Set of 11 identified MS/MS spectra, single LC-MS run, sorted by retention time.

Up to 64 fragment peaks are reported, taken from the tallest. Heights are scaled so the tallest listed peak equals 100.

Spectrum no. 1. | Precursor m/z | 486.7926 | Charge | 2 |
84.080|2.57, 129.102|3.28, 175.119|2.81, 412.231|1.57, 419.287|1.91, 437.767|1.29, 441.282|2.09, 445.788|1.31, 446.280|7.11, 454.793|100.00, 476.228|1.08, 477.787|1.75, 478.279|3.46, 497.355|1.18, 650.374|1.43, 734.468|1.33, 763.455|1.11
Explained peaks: imm. K-NH3 84.080; y1 175.119; y4-CH4SO 412.231; prec-CH4SO++ 454.793; y4 476.228; prec-H2O++ 477.787; prec-NH3++ 478.279; b4 497.355; b7-CH4SO 734.468
Sequence: KLVRPGM[+15.9949]R [90%]
PTMs: oxidation on M7 | Chemical formula: C41H77N15O10S | Error: +0.8 ppm | Share of listed intensity explained: 86% | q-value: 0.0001

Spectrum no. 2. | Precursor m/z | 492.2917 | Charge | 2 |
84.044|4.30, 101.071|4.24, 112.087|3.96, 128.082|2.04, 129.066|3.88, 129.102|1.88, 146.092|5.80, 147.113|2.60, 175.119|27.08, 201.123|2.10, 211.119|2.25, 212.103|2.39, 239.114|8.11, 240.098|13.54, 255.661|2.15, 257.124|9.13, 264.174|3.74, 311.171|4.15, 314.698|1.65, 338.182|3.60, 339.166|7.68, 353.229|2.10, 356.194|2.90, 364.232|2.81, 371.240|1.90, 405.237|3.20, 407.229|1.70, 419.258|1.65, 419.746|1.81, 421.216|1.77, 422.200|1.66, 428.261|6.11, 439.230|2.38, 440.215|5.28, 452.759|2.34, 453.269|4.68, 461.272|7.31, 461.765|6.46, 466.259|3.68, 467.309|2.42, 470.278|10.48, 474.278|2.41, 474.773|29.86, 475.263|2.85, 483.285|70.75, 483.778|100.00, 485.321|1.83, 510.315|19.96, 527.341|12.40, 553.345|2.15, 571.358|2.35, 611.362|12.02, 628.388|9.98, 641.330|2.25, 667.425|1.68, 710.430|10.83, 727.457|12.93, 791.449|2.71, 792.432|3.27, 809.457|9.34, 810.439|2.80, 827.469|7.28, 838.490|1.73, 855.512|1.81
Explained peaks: imm. Q-NH3 84.044; a1 101.071; imm. R-NH3 112.087; y1 175.119; int VT 201.123; b2-H2O 239.114; b2-NH3 240.098; y4-NH3++ 255.661; b2 257.124; y4++ 264.174; y5++ 314.698; b3-H2O 338.182; b3-NH3 339.166; int PVR 353.229; b3 356.194; y6++ 364.232; b7++ 405.237; y7-H2O++ 419.258; y7-NH3++ 419.746; y7++ 428.261; b4-H2O 439.230; b4-NH3 440.215; prec-H2O++ 483.285; prec-NH3++ 483.778; y4-NH3 510.315; y4 527.341; y5-NH3 611.362; y5 628.388; y6-NH3 710.430; y6 727.457; b7-H2O 791.449; b7-NH3 792.432; b7 809.457; y7-NH3 838.490; y7 855.512
Sequence: QQVTPVRR [99%]
PTMs: none | Chemical formula: C41H74N16O12 | Error: +1.7 ppm | Share of listed intensity explained: 76% | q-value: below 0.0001

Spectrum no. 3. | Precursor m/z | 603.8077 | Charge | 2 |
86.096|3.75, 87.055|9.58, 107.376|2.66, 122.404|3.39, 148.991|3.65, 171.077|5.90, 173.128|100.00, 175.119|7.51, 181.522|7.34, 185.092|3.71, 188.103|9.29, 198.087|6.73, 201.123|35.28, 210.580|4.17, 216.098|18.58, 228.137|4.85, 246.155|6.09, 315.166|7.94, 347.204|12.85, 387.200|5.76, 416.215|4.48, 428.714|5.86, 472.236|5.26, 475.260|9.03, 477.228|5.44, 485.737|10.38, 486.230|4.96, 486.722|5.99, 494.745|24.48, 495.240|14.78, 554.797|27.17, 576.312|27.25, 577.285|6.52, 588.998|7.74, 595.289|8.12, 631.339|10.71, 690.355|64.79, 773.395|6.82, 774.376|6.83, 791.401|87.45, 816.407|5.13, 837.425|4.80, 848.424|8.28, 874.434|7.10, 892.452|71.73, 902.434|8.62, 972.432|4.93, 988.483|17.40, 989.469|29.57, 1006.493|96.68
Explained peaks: imm. L/I 86.096; imm. N 87.055; a2 173.128; y1 175.119; int NT-CO 188.103; int NT-H2O 198.087; b2 201.123; int NT 216.098; y2 246.155; b3 315.166; y3 347.204; y7-H2O++ 387.200; b4 416.215; y4 475.260; y9-H2O++ 494.745; y9-NH3++ 495.240; y5 576.312; prec-NH3++ 595.289; y6 690.355; y7-H2O 773.395; y7-NH3 774.376; y7 791.401; y8-H2O 874.434; y8 892.452; y9-H2O 988.483; y9-NH3 989.469; y9 1006.493
Sequence: SLNTTNTQTAR [99%]
PTMs: none | Chemical formula: C47H83N17O20 | Error: +0.7 ppm | Share of listed intensity explained: 82% | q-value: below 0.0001

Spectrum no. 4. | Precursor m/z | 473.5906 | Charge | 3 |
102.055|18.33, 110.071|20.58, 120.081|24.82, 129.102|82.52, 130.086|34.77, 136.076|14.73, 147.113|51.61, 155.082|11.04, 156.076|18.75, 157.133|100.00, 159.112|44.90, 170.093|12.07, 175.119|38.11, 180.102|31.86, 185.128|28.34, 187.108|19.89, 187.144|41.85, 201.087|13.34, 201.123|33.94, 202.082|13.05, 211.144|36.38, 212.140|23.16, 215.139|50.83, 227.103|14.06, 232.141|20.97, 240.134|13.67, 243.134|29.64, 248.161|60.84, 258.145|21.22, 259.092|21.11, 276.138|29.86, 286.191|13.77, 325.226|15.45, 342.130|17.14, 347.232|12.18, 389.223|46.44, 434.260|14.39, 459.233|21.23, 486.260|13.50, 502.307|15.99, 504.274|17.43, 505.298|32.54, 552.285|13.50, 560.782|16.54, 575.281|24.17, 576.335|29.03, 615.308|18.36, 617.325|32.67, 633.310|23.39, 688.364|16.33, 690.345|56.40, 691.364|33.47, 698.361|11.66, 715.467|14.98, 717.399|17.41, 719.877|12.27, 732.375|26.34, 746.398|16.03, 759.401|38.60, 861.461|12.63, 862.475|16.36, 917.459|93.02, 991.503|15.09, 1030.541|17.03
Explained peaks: imm. E 102.055; y1-H2O 129.102; y1-NH3 130.086; y1 147.113; int ASV-H2O 240.134; y2 248.161; int ASV 258.145; b3-CH4SO 325.226; int PED 342.130; y3 347.232; b3 389.223; y4 434.260; y9++ 459.233; b4 502.307; y5 505.298; y6 576.335; y7 691.364; y9 917.459; y10 1030.541
Sequence: IM[+15.9949]KIPEDAASVTK [99%]
PTMs: oxidation on M2 | Chemical formula: C61H107N15O21S | Error: +0.9 ppm | Share of listed intensity explained: 36% | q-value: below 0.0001

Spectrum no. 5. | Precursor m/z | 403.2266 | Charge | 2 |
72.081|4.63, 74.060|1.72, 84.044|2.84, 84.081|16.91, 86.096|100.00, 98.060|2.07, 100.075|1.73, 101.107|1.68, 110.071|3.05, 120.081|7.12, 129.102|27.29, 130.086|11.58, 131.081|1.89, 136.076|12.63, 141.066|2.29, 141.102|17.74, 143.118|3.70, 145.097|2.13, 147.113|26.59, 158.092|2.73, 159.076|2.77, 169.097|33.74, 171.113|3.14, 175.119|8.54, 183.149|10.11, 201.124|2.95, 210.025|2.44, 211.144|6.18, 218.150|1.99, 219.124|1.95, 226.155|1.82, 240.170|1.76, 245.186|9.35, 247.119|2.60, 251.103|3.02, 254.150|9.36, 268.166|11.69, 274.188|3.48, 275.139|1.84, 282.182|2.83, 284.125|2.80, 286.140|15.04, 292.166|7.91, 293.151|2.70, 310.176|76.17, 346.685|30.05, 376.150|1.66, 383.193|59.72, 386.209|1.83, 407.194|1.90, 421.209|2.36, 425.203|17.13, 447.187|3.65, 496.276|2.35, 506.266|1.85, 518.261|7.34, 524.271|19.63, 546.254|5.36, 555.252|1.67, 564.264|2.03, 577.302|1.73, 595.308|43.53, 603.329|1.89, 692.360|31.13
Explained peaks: imm. V 72.081; imm. K-NH3 84.081; imm. L/I 86.096; imm. K 101.107; y1-H2O 129.102; y1-NH3 130.086; imm. Y 136.076; int PA-CO 141.102; int AV-CO 143.118; y1 147.113; int PA 169.097; int AV 171.113; a2 183.149; b2 211.144; int PAV 268.166; b3 282.182; int AVD 286.140; y2-H2O 292.166; y2-NH3 293.151; y2 310.176; y6++ 346.685; int PAVD 383.193; y3-H2O 407.194; y3 425.203; b5 496.276; y4-H2O 506.266; y4 524.271; int PAVDY 546.254; y5-H2O 577.302; y5 595.308; y6 692.360
Sequence: LPAVDYK [99%]
PTMs: none | Chemical formula: C38H60N8O11 | Error: +0.6 ppm | Share of listed intensity explained: 85% | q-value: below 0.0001

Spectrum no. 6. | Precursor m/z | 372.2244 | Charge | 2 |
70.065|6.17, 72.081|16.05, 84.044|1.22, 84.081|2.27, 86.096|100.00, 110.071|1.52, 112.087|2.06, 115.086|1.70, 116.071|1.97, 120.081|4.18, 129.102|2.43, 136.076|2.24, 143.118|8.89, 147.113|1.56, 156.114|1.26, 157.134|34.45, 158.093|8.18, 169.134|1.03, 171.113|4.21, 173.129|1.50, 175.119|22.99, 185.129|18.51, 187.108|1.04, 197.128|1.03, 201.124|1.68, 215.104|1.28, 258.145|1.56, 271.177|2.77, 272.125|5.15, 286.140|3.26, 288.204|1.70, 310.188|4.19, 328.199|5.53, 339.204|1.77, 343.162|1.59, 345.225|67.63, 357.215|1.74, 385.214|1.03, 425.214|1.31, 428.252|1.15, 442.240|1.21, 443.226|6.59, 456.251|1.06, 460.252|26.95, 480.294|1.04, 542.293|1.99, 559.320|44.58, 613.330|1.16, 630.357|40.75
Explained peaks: imm. V 72.081; imm. L/I 86.096; imm. R-NH3 112.087; int AV-CO 143.118; a2 157.134; y1-NH3 158.093; int AV 171.113; y1 175.119; b2 185.129; int VD-CO 187.108; int VD 215.104; y2-NH3 271.177; int VDG 272.125; int AVD 286.140; y2 288.204; y3-NH3 328.199; int AVDG 343.162; y3 345.225; y4-H2O 442.240; y4-NH3 443.226; y4 460.252; y5-NH3 542.293; y5 559.320; y6-NH3 613.330; y6 630.357
Sequence: LAVDGLR [99%]
PTMs: none | Chemical formula: C32H58N10O10 | Error: +0.7 ppm | Share of listed intensity explained: 90% | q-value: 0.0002

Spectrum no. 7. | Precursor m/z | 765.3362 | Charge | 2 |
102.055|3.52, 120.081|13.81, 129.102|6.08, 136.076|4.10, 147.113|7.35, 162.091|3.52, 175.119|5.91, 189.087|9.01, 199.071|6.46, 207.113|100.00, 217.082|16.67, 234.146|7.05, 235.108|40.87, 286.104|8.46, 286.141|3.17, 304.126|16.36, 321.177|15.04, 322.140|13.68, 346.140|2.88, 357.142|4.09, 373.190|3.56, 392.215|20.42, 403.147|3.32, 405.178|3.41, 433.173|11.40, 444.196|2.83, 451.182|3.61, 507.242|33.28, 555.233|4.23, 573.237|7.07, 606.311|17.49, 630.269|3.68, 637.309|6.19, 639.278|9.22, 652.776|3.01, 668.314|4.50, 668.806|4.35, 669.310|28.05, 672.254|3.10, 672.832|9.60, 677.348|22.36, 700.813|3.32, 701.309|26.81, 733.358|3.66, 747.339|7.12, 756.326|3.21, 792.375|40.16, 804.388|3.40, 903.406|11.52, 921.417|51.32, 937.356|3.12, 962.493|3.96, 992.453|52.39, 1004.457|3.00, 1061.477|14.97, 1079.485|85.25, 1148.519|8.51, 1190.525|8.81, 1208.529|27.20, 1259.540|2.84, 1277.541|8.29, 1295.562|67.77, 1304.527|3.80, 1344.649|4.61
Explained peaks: imm. E 102.055; imm. F 120.081; y1-H2O 129.102; y1 147.113; int SE-CO 189.087; int SE-H2O 199.071; a2 207.113; int SE 217.082; y2 234.146; b2 235.108; int DAV 286.141; b3-H2O 304.126; y3 321.177; b3 322.140; y4 392.215; int SAED 403.147; b4-H2O 433.173; b4 451.182; y5 507.242; y6 606.311; y13-H2O++ 639.278; y7 677.348; prec-H2O++ 756.326; y8 792.375; y9-H2O 903.406; y9 921.417; y10 992.453; y11-H2O 1061.477; y11 1079.485; y12-H2O 1190.525; y12 1208.529; y13-H2O 1277.541; y13 1295.562
Sequence: SFSESAEDAVDASSK [99%]
PTMs: none | Chemical formula: C62H96N16O29 | Error: +3.2 ppm | Share of listed intensity explained: 80% | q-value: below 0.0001

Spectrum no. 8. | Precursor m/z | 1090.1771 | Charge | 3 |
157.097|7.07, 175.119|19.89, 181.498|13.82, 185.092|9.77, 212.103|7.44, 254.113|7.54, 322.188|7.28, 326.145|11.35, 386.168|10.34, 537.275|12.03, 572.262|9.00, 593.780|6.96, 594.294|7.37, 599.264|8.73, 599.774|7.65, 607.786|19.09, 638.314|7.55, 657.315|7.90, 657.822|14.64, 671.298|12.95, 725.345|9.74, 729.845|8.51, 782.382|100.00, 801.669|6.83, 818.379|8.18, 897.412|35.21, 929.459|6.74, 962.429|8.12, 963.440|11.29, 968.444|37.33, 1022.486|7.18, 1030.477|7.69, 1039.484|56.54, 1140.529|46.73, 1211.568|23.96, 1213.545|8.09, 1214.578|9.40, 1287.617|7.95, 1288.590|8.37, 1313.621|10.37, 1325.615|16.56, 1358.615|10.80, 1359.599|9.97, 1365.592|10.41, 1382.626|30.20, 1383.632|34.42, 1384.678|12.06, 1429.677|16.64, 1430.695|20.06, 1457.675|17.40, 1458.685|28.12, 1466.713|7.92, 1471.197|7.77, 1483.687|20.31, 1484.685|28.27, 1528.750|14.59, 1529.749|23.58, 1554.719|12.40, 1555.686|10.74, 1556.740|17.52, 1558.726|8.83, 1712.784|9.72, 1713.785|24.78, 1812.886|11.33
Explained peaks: int VG 157.097; y1 175.119; int SP 185.092; int PN 212.103; y2 322.188; int PNN 326.145; int PSSN 386.168; y5 537.275; y6 638.314; b13-NH3++ 671.298; y7 725.345; y8 782.382; y9 897.412; b9 962.429; y10 968.444; y11 1039.484; y12 1140.529; y13 1211.568; y27-H2O++ 1287.617; y14 1325.615; b13 1358.615; y15-NH3 1365.592; y15 1382.626; y15 M+1 1383.632; a14 1429.677; b14 1457.675; b14 M+1 1458.685; y16 1483.687; y16 M+1 1484.685; a15 1528.750; a15 M+1 1529.749; y17 1554.719; b15 1556.740; y19 1712.784
Sequence: GSPSSNFERPNNAVVGTATGNATAADGSTGASFR [99%]
PTMs: none | Chemical formula: C134H210N44O52 | Error: -1.4 ppm | Share of listed intensity explained: 70% | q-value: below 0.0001

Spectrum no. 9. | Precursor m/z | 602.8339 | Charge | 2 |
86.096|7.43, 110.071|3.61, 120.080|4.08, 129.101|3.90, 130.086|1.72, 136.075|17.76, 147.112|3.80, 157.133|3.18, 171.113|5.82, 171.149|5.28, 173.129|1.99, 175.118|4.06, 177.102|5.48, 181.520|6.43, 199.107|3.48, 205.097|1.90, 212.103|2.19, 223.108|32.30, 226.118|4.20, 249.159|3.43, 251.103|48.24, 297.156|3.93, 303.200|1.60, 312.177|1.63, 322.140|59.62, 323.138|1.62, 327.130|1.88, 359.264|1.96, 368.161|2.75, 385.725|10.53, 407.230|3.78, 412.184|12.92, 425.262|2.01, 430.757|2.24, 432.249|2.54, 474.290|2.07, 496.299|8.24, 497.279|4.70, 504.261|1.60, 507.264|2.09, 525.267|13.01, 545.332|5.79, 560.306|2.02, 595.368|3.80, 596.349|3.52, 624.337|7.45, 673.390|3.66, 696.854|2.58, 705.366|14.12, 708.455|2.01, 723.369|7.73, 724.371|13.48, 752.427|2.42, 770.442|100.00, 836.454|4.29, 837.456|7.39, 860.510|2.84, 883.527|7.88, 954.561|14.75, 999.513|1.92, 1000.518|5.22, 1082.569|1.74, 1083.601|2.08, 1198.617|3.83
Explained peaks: imm. L/I 86.096; y1-H2O 129.101; y1-NH3 130.086; imm. Y 136.075; y1 147.112; a2 223.108; int PQ 226.118; b2 251.103; int PQA 297.156; b3 322.140; y3 359.264; y7++ 385.725; int PQAD 412.184; y4 474.290; int PQADI 525.267; y5 545.332; int PQADIV 624.337; y6 673.390; y7-H2O 752.427; y7 770.442; y8 883.527; y9 954.561
Sequence: SYAIPQADIVK [99%]
PTMs: none | Chemical formula: C55H89N13O17 | Error: +2.7 ppm | Share of listed intensity explained: 69% | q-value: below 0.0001

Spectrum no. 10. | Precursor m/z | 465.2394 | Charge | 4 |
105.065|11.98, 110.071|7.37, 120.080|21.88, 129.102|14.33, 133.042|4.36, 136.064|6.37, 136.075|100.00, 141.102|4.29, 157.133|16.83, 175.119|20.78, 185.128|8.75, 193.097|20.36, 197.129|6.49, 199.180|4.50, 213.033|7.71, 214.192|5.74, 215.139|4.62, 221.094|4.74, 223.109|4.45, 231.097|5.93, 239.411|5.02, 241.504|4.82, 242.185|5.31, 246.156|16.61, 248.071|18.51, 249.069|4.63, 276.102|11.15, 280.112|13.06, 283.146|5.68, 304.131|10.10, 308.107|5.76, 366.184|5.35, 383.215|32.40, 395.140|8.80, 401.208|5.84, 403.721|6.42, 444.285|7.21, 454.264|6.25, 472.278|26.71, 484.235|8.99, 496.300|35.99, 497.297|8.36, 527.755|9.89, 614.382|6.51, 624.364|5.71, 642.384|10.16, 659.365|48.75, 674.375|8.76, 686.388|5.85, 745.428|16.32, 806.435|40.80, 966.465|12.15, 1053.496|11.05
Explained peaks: imm. H 110.071; imm. F 120.080; imm. C(cam) 133.042; imm. Y 136.075; y1 175.119; int GY-CO 193.097; int IT-H2O 197.129; a2 214.192; int IT 215.139; int GY 221.094; int TE 231.097; b2 242.185; y2 246.156; int SC[+57.0215] 248.071; int C[+57.0215]F-CO 280.112; int C[+57.0215]F 308.107; y3 383.215; int SC[+57.0215]F 395.140; y6++ 403.721; a4 444.285; b4-H2O 454.264; b4 472.278; y4 496.300; b6 642.384; y5 659.365; y6 806.435; y7 966.465; y8 1053.496
Sequence: KITELGYSC[+57.0215]FYIHAR [99%]
PTMs: carbamidomethylation on C9 | Chemical formula: C85H128N22O23S | Error: +2.2 ppm | Share of listed intensity explained: 72% | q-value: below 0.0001

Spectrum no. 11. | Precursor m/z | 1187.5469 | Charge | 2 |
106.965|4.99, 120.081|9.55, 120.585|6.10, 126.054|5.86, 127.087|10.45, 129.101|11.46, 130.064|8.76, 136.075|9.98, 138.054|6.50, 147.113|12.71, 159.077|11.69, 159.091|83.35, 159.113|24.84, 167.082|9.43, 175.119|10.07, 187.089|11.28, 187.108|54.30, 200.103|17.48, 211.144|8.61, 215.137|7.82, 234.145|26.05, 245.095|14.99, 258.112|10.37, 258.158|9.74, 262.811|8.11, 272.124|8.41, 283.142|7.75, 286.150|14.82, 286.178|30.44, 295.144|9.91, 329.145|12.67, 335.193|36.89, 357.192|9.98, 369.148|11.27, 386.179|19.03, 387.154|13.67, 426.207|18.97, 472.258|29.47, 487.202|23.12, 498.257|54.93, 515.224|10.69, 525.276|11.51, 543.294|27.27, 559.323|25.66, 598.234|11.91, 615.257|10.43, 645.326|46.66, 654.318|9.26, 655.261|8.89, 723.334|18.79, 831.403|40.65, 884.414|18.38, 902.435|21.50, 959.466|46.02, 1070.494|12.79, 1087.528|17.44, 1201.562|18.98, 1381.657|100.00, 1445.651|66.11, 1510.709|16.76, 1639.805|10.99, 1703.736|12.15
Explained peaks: imm. F 120.081; y1-H2O 129.101; imm. Y 136.075; y1 147.113; imm. W 159.091; a2 159.113; b2 187.108; int AQ 200.103; y2 234.145; int PM[+15.9949] 245.095; b3 286.178; int AQE 329.145; y3 335.193; int VWA 357.192; int QEE 387.154; b4 472.258; int PM[+15.9949]NQ 487.202; y4 498.257; int WAQE 515.224; b5-H2O 525.276; b5 543.294; int PM[+15.9949]NQGA 615.257; y5 645.326; b6-NH3 654.318; y12++ 723.334; y6 831.403; y7 902.435; y8 959.466; y9-NH3 1070.494; y9 1087.528; y10 1201.562; y12-CH4SO 1381.657; y12 1445.651; y13-CH4SO 1510.709; y14 1703.736
Sequence: SVVWAQEEPM[+15.9949]NQGAWFYTSK [99%]
PTMs: oxidation on M10 | Chemical formula: C108H152N26O33S | Error: +2.4 ppm | Share of listed intensity explained: 77% | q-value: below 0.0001

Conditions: Source species: Toxoplasma gondii ME49. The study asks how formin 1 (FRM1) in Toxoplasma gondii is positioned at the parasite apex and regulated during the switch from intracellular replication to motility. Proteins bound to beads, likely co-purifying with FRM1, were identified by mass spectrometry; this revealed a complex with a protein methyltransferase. Digest: trypsin. Recorded on Orbitrap Eclipse.